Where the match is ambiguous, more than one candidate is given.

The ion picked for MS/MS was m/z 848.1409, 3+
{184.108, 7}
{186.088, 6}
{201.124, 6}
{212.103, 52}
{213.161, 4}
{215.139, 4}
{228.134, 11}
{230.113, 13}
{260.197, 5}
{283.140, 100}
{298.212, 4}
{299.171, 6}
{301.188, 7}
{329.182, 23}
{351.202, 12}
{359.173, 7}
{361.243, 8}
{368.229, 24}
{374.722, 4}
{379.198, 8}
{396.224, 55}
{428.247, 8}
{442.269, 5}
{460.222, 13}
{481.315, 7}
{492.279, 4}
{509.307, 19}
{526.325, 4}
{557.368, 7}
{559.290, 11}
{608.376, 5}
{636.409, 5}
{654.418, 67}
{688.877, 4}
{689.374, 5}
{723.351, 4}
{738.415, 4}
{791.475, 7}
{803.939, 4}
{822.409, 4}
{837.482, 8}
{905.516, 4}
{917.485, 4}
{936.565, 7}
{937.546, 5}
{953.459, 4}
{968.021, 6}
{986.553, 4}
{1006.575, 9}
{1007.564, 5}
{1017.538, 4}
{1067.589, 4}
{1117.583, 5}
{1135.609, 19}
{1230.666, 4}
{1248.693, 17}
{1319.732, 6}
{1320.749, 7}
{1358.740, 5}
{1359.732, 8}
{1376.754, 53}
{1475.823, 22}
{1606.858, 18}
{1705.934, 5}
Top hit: PNALIVTGAVMVGAIETNHPPVTLK (prob. 99%)
Molecular formula: C114H192N30O33S
Explained intensity: 85%
Backbone bonds with an ion: 19 of 24
Protein match: Periplasmic tricarboxylate binding receptor (TctC) (tctC, Q1LHF5)
Peptide ends: one end was not made by the enzyme
Order taken from the database: P1-N2, T7-A9, P21-V22, L24-K25
Peak labels: {"a2": 184.108, "internal NA": 186.088, "internal VT": 201.124, "b2": 212.103, "internal IV": 213.161, "internal TL": 215.139, "internal GAV": 228.134, "internal TGA": 230.113, "y2": 260.197, "b3": 283.140, "internal ALI": 298.212, "internal NAL": 299.171, "internal VTGA": 329.182, "internal GAVM": 359.173, "y3": 361.243, "a4": 368.229, "b4-NH3": 379.198, "b4": 396.224, "a5": 481.315, "b5-NH3": 492.279, "b5": 509.307, "y5": 557.368, "b6": 608.376, "y6-H2O": 636.409, "y6": 654.418, "y13 2+": 688.877, "y13 2+ iso1": 689.374, "y14 2+": 738.415, "y7": 791.475, "y15 2+": 803.939, "b9": 837.482, "y8": 905.516, "y19 2+": 968.021, "y9": 1006.575, "b11": 1067.589, "y10": 1135.609, "y11": 1248.693, "y12": 1319.732, "y13-H2O": 1358.740, "y13-NH3": 1359.732, "y13": 1376.754, "y14": 1475.823, "y15": 1606.858, "y16": 1705.934}

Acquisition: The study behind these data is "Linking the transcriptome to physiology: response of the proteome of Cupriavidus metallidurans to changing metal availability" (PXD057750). In terms of species, the sample is from Cupriavidus metallidurans CH34. Recorded for this sample: medium: Tris-buffered mineral salt medium with sodium gluconate. For digestion, trypsin was used. The fragmentation method was HCD, and the measurements were made on Orbitrap Exploris 480.